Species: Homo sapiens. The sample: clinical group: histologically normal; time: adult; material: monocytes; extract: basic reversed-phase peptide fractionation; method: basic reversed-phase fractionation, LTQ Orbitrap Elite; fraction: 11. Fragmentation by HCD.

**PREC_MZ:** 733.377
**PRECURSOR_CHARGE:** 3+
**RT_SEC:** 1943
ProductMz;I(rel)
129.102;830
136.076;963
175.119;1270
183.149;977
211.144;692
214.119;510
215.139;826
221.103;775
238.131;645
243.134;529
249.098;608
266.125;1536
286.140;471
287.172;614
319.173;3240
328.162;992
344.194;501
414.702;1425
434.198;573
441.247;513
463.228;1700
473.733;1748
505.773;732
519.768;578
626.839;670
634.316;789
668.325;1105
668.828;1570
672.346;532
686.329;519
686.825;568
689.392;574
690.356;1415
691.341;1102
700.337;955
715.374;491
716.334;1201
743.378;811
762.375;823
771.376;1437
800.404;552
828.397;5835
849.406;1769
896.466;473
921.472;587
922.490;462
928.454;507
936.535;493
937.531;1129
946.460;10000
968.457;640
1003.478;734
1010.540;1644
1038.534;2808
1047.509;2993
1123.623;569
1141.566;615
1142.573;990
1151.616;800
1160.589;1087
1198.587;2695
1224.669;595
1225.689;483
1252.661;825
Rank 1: SRSPSGGAAGPLLTPSQSLDGSR
Posterior probability: 0.99
Alternatives: none in contention
Formula: C90H152N30O34
Calculated mass: 2197.1087 Da
Protein match: BTB/POZ domain-containing protein KCTD12 (KCTD12, Q96CX2)
Observed mass: 2197.109 Da
Fragment annotation:
mz,ion
175.12,y1
183.15,internal-PL-CO
211.14,internal-PL
215.14,internal-LT
286.14,internal-TPS
319.17,y3
414.70,b10 2+
434.20,y4
463.23,b11 2+
473.73,y9 2+
519.77,b12 2+
626.84,b14 2+
634.32,y6
672.35,a8
700.34,b8
743.38,a9
762.38,y7
771.38,b9
800.40,a10
828.40,b10
849.41,y8
928.45,y9-H2O
946.46,y9
1010.54,a12
1038.53,b12
1047.51,y10
1123.62,a13
1142.57,y11-H2O
1151.62,b13
1160.59,y11
1224.67,a14
1252.66,b14